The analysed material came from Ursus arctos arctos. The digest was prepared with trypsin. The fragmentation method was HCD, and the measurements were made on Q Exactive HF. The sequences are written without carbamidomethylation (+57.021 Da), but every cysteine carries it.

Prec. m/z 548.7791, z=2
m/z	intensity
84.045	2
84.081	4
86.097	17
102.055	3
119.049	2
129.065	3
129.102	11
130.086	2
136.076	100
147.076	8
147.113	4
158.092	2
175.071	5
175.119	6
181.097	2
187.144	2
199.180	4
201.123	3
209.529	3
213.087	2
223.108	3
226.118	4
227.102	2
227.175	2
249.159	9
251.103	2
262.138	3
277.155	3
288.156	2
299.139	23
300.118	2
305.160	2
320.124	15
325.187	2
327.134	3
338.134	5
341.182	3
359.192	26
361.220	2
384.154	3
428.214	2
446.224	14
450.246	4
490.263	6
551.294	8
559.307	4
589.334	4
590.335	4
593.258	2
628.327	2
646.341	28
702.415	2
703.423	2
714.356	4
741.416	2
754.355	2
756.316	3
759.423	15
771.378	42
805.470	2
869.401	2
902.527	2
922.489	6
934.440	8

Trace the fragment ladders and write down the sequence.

The precursor m/z of 548.7791 at charge 2+ translates to a neutral mass of 1095.544 Da.

Beginning at water plus a proton (19.018), read the y ions from the C-terminus:
y1 147.113: +128.095 = K
y2 262.138: +115.025 = D
y3 359.192: +97.054 = P
y4 446.224: +87.032 = S
y5 559.307: +113.083 = L/I
y6 646.341: +87.034 = S
y7 759.423: +113.082 = L/I
y8 922.489: +163.066 = Y
End of the y ladder to MH+: 174.06 = a gap consistent with S + S

b series from the N-terminal end, starting value H+ (1.007):
b2 175.071: +174.064 = a gap consistent with S + S
b3 338.134: +163.063 = Y

That gives [174.064 Da]YLSLSPDK; these steps do not settle the rest. L stands for leucine or isoleucine, which have the same mass.

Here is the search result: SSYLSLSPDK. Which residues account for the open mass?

174.064 Da is SS, whose residues add up to 174.064.
The peptide's calculated mass is 1095.545 Da.

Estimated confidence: 0.99
Ion assignments: 84.08 imm(K-NH3); 86.10 imm(L/I); 129.10 y1-H2O+; 130.09 y1-NH3+; 136.08 imm(Y); 147.08 a2+; 147.11 y1+; 175.07 b2+; 201.12 int LS; 213.09 int PD; 223.11 int SY-CO; 249.16 int YL-CO; 251.10 int SY; 262.14 y2+; 277.16 int YL; 288.16 int SLS; 300.12 int SPD; 320.12 b3-H2O+; 338.13 b3+; 341.18 y3-H2O+; 359.19 y3+; 428.21 y4-H2O+; 446.22 y4+; 559.31 y5+; 628.33 y6-H2O+; 646.34 y6+; 741.42 y7-H2O+; 759.42 y7+; 922.49 y8+